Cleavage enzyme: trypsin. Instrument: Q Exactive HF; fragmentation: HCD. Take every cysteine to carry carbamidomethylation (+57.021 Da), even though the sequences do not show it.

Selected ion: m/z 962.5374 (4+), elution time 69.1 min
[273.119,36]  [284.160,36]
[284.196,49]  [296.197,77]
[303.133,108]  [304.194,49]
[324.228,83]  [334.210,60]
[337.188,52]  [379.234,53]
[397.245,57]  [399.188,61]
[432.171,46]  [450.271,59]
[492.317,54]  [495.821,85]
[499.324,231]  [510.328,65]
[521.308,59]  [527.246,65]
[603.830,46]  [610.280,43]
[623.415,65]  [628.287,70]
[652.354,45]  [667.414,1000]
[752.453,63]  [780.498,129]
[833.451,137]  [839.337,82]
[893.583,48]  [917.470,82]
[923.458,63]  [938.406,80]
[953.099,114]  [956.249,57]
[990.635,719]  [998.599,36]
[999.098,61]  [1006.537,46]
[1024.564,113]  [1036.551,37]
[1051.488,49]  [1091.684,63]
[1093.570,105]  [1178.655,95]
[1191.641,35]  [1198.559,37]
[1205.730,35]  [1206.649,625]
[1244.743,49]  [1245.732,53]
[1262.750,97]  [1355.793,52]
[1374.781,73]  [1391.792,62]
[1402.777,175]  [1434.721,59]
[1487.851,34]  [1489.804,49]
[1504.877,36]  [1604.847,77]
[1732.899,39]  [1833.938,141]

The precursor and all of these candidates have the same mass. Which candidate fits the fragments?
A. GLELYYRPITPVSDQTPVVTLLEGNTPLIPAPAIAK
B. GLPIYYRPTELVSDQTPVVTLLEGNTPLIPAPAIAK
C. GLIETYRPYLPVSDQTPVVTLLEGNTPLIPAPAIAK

C
How many b and y ions match? 21 for A, 19 for B and 24 for C.

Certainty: near certain
Ion assignments:
mz,ion
273.119,internal GNT
284.160,internal PVS
284.196,b3
296.197,internal PVV
324.228,internal PLI
334.210,y7²⁺
337.188,internal PAPA
379.234,internal IPAP
397.245,internal LPVS
399.188,internal PVSD
432.171,internal SDQT
450.271,internal PAPAI
492.317,internal PLIPA
495.821,y10²⁺
499.324,y5
510.328,internal PVVTL
521.308,internal PAPAIA
527.246,internal PVSDQ
603.830,b10²⁺
623.415,internal PVVTLL
652.354,b11²⁺
667.414,y7
780.498,y8
833.451,b7
893.583,y9
917.470,b16²⁺
990.635,y10
998.599,y20-H2O²⁺
999.098,y20-NH3²⁺
1006.537,b18-H2O²⁺
1091.684,y11
1093.570,b9
1178.655,a10
1205.730,y12
1206.649,b10
1244.743,y13-H2O
1245.732,y13-NH3
1262.750,y13
1374.781,a12
1391.792,y14
1402.777,b12
1487.851,y15-NH3
1489.804,b13
1504.877,y15
1604.847,b14
1732.899,b15
1833.938,b16